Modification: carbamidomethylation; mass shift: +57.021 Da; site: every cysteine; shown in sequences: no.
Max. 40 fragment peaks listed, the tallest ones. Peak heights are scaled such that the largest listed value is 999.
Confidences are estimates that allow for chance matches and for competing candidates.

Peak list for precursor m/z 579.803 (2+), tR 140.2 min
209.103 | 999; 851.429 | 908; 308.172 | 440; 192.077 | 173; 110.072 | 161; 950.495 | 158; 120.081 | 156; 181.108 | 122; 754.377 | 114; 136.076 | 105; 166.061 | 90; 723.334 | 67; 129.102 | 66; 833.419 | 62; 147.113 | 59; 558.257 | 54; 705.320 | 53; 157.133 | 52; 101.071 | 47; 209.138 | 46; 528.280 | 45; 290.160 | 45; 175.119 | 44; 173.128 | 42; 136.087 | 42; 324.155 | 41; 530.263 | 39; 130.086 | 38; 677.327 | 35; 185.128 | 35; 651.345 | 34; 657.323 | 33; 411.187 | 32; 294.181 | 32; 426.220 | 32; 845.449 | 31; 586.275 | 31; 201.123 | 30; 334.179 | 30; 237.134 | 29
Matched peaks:
ion	m/z
y1 +K	147.113
y2 +F	294.181
y4 +SF	528.280
y5 +E	657.323
y6 +P	754.377
y7 +P	851.429
y7^2	426.220
y8 +V	950.495
b2 +AH	209.103
b3 +V	308.172
y1-18	129.102
y1-17	130.086
y7-18	833.419
b3-18	290.160
a2	181.108
int. HV-28	209.138
int. HV	237.134
int. PPE	324.155
int. PPES	411.187
int. PPESF	558.257
int. PPESFF	705.320
immonium H	110.072
immonium F	120.081
Rank 1: AHVPPESFFK
Certainty: 99%
Also possible: none found
Calculated monoisotopic mass: 1157.5869 Da
Explained intensity: 80%
Cleavages seen: 7 of 9
Precursor neutral mass: 1157.591 Da
Order taken from the database: A1-H2, S7-F8

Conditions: The sample under study is from Homo sapiens. Experimental condition: fraction: 07. Fragmentation method: HCD.